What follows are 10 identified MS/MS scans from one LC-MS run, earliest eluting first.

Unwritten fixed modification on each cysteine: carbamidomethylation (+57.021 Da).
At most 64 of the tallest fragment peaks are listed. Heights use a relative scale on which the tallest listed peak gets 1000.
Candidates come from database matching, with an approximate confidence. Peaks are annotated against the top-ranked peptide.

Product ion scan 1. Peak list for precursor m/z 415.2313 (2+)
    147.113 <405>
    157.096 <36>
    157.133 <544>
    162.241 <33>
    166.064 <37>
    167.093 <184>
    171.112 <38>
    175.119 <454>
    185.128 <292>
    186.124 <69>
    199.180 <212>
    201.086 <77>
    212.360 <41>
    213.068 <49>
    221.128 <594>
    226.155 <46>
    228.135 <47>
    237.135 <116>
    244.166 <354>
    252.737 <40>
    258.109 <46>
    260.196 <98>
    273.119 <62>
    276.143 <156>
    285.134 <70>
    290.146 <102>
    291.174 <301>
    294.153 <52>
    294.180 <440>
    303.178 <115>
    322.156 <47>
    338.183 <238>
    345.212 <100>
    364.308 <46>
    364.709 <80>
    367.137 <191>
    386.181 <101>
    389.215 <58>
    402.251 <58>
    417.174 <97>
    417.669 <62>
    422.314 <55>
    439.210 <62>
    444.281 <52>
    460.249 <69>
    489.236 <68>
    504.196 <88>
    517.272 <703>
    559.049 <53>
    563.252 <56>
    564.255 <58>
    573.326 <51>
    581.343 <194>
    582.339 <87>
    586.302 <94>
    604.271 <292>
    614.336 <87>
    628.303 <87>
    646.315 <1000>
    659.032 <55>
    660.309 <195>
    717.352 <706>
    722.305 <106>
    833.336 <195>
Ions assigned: 147.113 y1+, 244.166 y2+, 345.212 y3+, 444.281 y4+, 581.343 y5+, 291.174 y5++, 364.709 y6++, 386.181 b3+, 586.302 b5+, 226.155 y2-H2O+, 221.128 a2+, 338.183 internal HVT
Best match: TFHVTPK (0.99)
Error: -1.6 ppm
Cleavages seen: 6 of 6

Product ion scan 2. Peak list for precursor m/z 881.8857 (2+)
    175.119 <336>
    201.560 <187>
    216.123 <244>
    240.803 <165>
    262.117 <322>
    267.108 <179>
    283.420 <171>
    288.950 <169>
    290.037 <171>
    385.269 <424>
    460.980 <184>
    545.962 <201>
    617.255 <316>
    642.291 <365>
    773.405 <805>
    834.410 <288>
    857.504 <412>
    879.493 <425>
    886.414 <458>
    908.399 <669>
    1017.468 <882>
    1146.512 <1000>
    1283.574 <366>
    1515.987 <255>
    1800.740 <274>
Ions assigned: 175.119 y1+, 773.405 y7+, 1017.468 y9+, 1146.512 y10+, 1283.574 y11+, 642.291 y11++, 262.117 b2+, 617.255 b5+, 267.108 internal HE
Best match: NFSMHEEDGHAFVSR (0.90)
Error: +2.2 ppm
Cleavages seen: 6 of 14

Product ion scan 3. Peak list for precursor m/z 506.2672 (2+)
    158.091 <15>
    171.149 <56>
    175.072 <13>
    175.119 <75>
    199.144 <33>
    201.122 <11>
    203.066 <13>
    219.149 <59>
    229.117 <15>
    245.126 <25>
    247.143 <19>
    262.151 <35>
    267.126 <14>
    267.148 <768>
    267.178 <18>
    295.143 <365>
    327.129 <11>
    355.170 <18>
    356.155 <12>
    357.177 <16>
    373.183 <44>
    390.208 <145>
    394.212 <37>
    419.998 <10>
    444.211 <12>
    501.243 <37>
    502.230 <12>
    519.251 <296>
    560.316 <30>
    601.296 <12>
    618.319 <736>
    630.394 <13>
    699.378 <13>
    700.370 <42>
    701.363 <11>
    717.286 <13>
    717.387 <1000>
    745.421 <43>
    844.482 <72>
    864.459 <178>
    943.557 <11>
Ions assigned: 175.119 y1+, 262.151 y2+, 390.208 y3+, 519.251 y4+, 618.319 y5+, 717.387 y6+, 864.459 y7+, 295.143 b2+, 394.212 b3+, 158.091 y1-NH3+, 245.126 y2-NH3+, 373.183 y3-NH3+, 501.243 y4-H2O+, 601.296 y5-NH3+, 699.378 y6-H2O+, 267.148 a2+, 171.149 internal VV-CO, 199.144 internal VV, 201.122 internal VE-CO, 219.149 internal FV-CO, 229.117 internal VE, 247.143 internal FV, 357.177 internal VEQ, 444.211 internal VEQS
Best match: FFVVEQSR (0.99)
Error: +1.3 ppm
Cleavages seen: 7 of 7

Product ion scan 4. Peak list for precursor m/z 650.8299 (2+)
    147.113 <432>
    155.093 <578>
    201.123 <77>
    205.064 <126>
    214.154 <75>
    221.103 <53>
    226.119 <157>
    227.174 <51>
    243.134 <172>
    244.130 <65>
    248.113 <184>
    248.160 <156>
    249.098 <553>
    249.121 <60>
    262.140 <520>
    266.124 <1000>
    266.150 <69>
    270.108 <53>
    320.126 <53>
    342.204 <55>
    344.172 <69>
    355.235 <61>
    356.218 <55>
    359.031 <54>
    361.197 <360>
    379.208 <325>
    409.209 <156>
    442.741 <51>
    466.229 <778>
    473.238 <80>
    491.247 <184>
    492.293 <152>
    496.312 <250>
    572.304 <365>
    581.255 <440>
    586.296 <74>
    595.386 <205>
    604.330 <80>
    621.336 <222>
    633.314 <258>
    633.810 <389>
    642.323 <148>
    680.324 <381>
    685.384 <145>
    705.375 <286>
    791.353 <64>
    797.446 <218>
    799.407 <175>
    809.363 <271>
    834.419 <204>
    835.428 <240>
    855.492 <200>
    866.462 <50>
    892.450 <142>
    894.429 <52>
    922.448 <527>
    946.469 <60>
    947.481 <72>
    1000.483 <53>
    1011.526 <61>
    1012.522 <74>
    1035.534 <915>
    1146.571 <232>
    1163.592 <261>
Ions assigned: 147.113 y1+, 262.140 y2+, 409.209 y3+, 466.229 y4+, 581.255 y5+, 680.324 y6+, 809.363 y7+, 922.448 y8+, 1035.534 y9+, 1163.592 y10+, 266.124 b2+, 379.208 b3+, 492.293 b4+, 621.336 b5+, 835.428 b7+, 892.450 b8+, 244.130 y2-H2O+, 791.353 y7-H2O+, 1146.571 y10-NH3+, 248.113 b2-H2O+, 249.098 b2-NH3+, 361.197 b3-H2O+, 227.174 internal LL, 243.134 internal LE, 320.126 internal DGF, 342.204 internal LEV, 355.235 internal QLL, 356.218 internal LLE
Best match: HQLLEVDGFDK (0.99)
Error: -0.5 ppm
Cleavages seen: 10 of 10

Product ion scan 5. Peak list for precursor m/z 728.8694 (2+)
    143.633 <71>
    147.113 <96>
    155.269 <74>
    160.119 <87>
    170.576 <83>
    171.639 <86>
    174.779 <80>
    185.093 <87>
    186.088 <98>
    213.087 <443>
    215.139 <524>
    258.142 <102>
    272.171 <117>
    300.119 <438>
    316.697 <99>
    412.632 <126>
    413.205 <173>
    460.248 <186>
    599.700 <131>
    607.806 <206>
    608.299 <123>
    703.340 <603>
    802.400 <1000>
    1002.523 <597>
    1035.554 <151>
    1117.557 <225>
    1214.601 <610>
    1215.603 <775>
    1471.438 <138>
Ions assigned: 272.171 y2+, 460.248 y4+, 703.340 y6+, 802.400 y7+, 1002.523 y9+, 1117.557 y10+, 1214.601 y11+, 607.806 y11++, 215.139 a2+, 185.093 internal PD-CO, 213.087 internal PD, 300.119 internal PDS, 413.205 internal IPDS, 1215.603 y11+ 13C
Best match: EIPDSIVNESTPR (0.99)
Error: +2.5 ppm
Cleavages seen: 7 of 12

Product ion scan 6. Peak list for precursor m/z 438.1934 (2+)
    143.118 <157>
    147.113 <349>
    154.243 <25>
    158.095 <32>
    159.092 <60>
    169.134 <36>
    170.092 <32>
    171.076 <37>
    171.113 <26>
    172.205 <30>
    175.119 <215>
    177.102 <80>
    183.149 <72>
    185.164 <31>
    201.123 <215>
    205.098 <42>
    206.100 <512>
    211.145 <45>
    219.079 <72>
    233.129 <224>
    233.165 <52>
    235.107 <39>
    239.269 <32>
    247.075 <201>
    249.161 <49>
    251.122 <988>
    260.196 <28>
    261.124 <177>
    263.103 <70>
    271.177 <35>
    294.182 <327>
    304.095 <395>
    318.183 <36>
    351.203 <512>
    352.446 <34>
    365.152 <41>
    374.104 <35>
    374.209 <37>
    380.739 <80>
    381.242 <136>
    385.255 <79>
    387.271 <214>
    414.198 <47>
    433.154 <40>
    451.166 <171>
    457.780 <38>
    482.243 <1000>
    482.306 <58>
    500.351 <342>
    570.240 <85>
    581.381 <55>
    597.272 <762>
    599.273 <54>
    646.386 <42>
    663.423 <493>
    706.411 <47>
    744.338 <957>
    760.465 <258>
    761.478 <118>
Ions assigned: 147.113 y1+, 294.182 y2+, 351.203 y3+, 482.243 y4+, 597.272 y5+, 744.338 y6+, 251.122 a2+, 177.102 internal GF-CO, 205.098 internal GF, 219.079 internal DM-CO, 235.107 internal FD-CO, 247.075 internal DM, 263.103 internal FD, 304.095 internal DMG, 451.166 internal FDMG
Best match: MFDMGFK (0.99)
Error: +0.6 ppm
Cleavages seen: 6 of 6

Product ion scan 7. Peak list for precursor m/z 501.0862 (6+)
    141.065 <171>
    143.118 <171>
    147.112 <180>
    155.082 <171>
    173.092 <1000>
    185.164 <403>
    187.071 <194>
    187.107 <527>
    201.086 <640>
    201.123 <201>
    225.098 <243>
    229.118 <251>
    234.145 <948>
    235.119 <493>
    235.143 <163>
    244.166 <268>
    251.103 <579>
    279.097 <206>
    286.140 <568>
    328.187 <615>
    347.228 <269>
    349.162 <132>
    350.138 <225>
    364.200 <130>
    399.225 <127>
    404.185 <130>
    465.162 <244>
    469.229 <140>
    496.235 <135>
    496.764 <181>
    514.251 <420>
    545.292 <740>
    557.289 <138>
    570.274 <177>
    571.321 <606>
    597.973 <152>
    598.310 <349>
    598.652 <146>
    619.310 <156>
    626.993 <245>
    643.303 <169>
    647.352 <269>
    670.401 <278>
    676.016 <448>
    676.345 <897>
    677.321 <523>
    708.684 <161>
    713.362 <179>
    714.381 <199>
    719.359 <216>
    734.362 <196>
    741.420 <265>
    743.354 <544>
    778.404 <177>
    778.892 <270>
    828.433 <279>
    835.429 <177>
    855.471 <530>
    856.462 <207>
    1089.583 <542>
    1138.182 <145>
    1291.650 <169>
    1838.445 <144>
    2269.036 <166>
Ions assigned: 147.112 y1+, 234.145 y2+, 347.228 y3+, 571.321 y5+, 670.401 y6+, 741.420 y7+, 855.471 y8+, 496.764 y9++, 1089.583 y10+, 545.292 y10++, 778.404 y14++, 597.973 y16+++, 626.993 y17+++, 676.016 y18+++, 187.071 b2+, 286.140 b3+, 399.225 b4+, 514.251 b5+, 677.321 b6+, 496.235 b5-H2O+, 328.187 internal DVL, 349.162 internal PHN, 676.345 y18+++ 13C
Best match: ADVLDYVAEFSHVESLHPHNAVSHISK (0.99)
Error: +0.2 ppm
Cleavages seen: 18 of 26

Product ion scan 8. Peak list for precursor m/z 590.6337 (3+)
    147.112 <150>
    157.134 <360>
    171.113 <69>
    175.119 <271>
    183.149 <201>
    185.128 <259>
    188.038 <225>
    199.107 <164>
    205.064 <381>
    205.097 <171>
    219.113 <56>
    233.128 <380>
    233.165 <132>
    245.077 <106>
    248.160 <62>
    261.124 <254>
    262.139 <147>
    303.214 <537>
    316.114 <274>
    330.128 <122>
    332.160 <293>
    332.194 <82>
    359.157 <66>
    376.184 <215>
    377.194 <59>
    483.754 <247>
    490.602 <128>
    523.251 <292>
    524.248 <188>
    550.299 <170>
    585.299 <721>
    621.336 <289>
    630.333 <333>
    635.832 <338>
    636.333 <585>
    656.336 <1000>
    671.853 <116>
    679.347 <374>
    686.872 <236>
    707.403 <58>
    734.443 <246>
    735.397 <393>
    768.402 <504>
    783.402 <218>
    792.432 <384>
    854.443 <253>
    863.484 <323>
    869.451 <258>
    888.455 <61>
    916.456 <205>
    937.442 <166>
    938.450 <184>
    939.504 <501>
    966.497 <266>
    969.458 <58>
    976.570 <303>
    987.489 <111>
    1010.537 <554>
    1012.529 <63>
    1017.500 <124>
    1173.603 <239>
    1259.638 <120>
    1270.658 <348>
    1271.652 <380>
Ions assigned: 147.112 y1+, 262.139 y2+, 376.184 y3+, 523.251 y4+, 636.333 y5+, 783.402 y6+, 854.443 y7+, 1017.500 y8+, 585.299 b5+, 656.336 b6+, 377.194 b7++, 916.456 b8+, 987.489 b9+, 359.157 y3-NH3+, 888.455 a8+, 316.114 internal AED, 332.160 internal APY, 332.194 internal AFL
Best match: RIAEDAPYAFLFNDK (0.99)
Error: +0.5 ppm
Cleavages seen: 10 of 14

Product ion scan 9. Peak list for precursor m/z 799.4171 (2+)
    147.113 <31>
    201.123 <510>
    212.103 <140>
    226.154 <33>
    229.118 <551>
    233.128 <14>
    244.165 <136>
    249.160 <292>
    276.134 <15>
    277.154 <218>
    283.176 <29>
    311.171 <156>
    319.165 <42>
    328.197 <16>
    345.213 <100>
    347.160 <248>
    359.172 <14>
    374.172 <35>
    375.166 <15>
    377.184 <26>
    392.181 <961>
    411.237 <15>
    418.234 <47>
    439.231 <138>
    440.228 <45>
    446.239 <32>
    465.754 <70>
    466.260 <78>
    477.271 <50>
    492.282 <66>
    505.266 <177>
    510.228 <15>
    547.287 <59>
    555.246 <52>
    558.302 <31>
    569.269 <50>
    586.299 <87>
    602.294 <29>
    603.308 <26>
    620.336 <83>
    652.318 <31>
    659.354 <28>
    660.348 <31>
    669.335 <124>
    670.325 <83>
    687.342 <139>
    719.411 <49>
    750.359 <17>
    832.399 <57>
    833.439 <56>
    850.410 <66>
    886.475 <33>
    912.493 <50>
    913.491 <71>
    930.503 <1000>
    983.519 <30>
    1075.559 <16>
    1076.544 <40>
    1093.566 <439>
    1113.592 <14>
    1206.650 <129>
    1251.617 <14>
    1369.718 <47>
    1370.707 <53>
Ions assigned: 147.113 y1+, 244.165 y2+, 345.213 y3+, 492.282 y4+, 620.336 y5+, 719.411 y6+, 930.503 y8+, 465.754 y8++, 1093.566 y9+, 547.287 y9++, 1206.650 y10+, 1369.718 y11+, 229.118 b2+, 392.181 b3+, 505.266 b4+, 226.154 y2-H2O+, 603.308 y5-NH3+, 912.493 y8-H2O+, 1075.559 y9-H2O+, 1076.544 y9-NH3+, 374.172 b3-H2O+, 201.123 a2+, 477.271 a4+, 212.103 internal PN, 249.160 internal IY-CO, 276.134 internal QF, 277.154 internal IY, 311.171 internal PNV, 359.172 internal QFT-H2O, 375.166 internal YPN, 377.184 internal QFT, 439.231 internal PNVQ, 586.299 internal PNVQF, 687.342 internal PNVQFT
Best match: DIYLYPNVQFTPK (0.99)
Error: +0.5 ppm
Cleavages seen: 10 of 12

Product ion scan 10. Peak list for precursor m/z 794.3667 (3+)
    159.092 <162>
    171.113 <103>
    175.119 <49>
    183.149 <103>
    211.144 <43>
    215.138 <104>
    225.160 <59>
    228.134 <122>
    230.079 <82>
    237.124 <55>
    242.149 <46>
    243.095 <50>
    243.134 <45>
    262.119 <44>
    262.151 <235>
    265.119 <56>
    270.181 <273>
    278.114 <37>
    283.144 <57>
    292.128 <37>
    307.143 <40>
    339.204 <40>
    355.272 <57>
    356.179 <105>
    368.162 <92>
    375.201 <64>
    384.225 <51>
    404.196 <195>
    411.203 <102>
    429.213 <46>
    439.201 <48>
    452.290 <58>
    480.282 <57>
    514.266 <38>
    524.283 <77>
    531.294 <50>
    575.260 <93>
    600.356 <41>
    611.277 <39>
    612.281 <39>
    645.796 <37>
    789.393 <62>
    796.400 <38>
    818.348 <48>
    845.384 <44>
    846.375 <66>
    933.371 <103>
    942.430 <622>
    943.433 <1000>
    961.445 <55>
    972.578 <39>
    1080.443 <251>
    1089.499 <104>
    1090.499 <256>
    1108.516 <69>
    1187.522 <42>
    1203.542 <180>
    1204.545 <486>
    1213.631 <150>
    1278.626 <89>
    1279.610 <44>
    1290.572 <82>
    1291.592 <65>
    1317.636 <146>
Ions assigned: 307.143 y2+, 404.196 y3+, 575.260 y5+, 818.348 y7+, 933.371 y8+, 1080.443 y9+, 1290.572 y11+, 645.796 y11++, 243.134 b2+, 429.213 b3+, 411.203 b3-H2O+, 524.283 b4-H2O+, 796.400 b7-H2O+, 215.138 a2+, 159.092 immonium W
Best match: EIWINASYNPIFDNEGNPCK (0.90)
Error: -0.5 ppm
Cleavages seen: 9 of 19

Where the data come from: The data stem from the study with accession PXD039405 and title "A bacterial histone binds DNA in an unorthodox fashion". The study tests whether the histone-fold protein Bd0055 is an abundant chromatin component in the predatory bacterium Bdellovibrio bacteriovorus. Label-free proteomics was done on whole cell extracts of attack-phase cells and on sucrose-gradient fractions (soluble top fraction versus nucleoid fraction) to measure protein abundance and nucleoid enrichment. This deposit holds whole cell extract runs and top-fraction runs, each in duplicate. The proteins had been digested by trypsin. Peptide fragmentation: HCD.